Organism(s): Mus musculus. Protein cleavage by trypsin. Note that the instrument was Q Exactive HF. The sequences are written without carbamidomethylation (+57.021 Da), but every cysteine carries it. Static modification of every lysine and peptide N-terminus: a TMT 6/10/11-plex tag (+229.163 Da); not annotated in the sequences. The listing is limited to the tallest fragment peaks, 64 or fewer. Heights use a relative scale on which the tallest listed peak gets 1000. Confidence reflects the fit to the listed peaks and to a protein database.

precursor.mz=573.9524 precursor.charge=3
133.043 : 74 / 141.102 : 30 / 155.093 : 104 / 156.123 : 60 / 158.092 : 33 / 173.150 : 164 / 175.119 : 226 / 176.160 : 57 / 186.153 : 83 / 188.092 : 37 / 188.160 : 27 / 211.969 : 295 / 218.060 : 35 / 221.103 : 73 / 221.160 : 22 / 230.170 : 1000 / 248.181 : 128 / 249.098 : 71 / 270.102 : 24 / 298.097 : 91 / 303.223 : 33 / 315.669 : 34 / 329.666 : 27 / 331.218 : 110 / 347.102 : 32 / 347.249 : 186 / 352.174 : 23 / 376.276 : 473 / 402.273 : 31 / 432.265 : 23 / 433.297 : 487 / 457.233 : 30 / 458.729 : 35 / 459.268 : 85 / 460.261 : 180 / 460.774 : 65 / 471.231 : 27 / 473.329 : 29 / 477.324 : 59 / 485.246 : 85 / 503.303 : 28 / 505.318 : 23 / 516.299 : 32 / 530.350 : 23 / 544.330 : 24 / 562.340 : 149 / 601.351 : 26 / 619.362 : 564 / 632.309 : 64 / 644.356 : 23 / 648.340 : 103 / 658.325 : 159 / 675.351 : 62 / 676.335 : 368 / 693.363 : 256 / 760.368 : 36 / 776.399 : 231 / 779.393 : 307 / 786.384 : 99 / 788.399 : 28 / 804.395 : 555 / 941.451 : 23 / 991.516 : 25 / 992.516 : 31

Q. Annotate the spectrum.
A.
- 133.043: immonium C(cam)
- 218.060: int CG
- 230.170: intact tag
- 270.102: int HC-28
- 298.097: int HC
- 303.223: a_1
- 331.218: b_1
- 347.102: int CGE
- 376.276: y_1
- 432.265: a_2
- 433.297: y_2
- 458.729: y_6^2
- 460.261: b_2
- 471.231: b_6^2
- 544.330: y_3-18
- 562.340: y_3
- 601.351: y_4-18
- 619.362: y_4
- 648.340: a_4
- 658.325: b_4-18
- 676.335: b_4
- 776.399: a_5
- 779.393: y_5
- 786.384: b_5-18
- 804.395: b_5
- 941.451: b_6

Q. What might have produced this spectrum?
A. TEDTQHCGEGK
Conf.: 99%